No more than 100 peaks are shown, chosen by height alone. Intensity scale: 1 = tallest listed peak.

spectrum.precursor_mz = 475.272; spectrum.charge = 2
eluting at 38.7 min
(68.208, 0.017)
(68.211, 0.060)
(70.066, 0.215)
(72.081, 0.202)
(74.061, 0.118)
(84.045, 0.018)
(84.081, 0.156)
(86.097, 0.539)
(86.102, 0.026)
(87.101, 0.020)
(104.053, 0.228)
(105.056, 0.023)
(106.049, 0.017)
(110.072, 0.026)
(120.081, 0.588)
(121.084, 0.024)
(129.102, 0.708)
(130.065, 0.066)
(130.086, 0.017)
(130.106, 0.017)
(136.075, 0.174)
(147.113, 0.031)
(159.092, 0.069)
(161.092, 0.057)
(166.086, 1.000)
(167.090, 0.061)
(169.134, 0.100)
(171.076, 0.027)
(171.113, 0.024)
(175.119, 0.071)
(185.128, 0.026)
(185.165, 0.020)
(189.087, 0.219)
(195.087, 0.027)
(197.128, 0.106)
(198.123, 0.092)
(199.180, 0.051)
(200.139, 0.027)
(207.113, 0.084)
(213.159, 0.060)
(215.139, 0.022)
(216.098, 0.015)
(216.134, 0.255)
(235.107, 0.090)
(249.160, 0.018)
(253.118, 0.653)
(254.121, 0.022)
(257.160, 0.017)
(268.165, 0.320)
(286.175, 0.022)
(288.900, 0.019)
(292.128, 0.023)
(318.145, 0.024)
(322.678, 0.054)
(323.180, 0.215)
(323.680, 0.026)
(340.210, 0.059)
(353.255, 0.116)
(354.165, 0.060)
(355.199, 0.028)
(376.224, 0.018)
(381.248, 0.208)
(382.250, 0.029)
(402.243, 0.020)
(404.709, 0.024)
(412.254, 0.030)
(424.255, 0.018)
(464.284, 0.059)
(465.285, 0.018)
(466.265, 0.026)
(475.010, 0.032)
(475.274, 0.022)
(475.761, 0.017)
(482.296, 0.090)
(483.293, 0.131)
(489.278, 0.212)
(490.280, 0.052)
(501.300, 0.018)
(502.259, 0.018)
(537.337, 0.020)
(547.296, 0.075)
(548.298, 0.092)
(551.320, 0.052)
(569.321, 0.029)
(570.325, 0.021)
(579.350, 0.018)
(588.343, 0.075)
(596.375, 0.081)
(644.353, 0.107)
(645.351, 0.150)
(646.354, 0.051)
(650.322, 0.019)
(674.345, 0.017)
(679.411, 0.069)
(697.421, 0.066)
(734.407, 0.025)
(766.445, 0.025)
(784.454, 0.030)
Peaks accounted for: 166.09 y(1), 253.12 y(2), 354.17 y(3), 734.41 y(7), 216.13 b(2), 412.25 b(4), 483.29 b(5), 596.38 b(6), 697.42 b(7), 784.45 b(8), 235.11 y(2)-H2O, 198.12 b(2)-H2O, 579.35 b(6)-NH3, 679.41 b(7)-H2O, 340.21 b(7)-H2O++, 766.45 b(8)-H2O, 466.27 p-H2O++, 475.27 p++, 161.09 int. TS-CO, 169.13 int. PV-CO, 171.08 int. TS-H2O, 171.11 int. VA, 185.13 int. AL, 189.09 int. TS, 197.13 int. PV, 215.14 int. LT, 268.17 int. PVA, 286.18 int. ALT, 381.25 int. PVAL, 482.30 int. PVALT, 70.07 immonium P, 72.08 immonium V, 74.06 immonium T, 84.08 immonium K-NH3, 86.10 immonium L/I, 120.08 immonium F, 87.10 immonium L/I isotope, 121.08 immonium F isotope, 167.09 y(1) isotope, 254.12 y(2) isotope, 382.25 int. PVAL isotope
Proposed sequence: SKPVALTSF [0.98]
Formula: C44H72N10O13
Monoisotopic mass: 948.5280 Da
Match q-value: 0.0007
Observed mass: 948.529 Da
Termini: one end was not made by the enzyme

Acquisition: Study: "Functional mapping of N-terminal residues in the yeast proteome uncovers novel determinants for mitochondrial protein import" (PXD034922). Material from Saccharomyces cerevisiae was analysed. Sample details: strain: BY4741; material: cells; genotype: ARD1-protein A tagged; treatment: bait Ard1p (NatA); extract: IgG affinity purification of translating ribosomes (sel-TRAP). Protein digestion was performed with trypsin. MS2 spectra: HCD, acquired on Q Exactive.